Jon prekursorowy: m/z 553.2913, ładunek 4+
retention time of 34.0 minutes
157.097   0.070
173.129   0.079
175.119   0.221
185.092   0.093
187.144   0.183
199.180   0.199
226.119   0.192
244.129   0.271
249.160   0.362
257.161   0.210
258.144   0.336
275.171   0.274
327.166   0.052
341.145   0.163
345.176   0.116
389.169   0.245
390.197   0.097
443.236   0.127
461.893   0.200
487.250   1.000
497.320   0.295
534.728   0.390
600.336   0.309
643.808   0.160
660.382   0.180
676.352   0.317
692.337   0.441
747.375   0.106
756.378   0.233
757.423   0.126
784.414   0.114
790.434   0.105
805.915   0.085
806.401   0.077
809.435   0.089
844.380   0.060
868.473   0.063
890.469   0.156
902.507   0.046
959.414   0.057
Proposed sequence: DKTPLHQKYPSSEVLPDQK
Estimated confidence: 0.90
Also possible: none
Molecular formula: C98H156N26O32; Calculated monoisotopic mass: 2209.1379 Da; Precursor mass error: -0.8 ppm; Organism: Mus musculus; Neutral mass: 2209.136 Da
Explained peaks:
226.119  b2-H2O
244.129  b2
257.161  y2-H2O
258.144  y2-NH3
275.171  y2
327.166  b3-H2O
341.145  internal-PDQ
345.176  b3
390.197  y3
487.250  y4
600.336  y5
747.375  b13-H2O(2+)
756.378  b13(2+)
805.915  b14(2+)

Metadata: In terms of species, the sample is from Mus musculus. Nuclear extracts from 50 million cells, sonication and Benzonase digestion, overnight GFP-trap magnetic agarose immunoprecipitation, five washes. Sample conditions: material: nuclear extract; extract: GFP-trap immunoprecipitate. Protein digestion was performed with trypsin. Instrument: Q Exactive HF-X (fragmentation by HCD).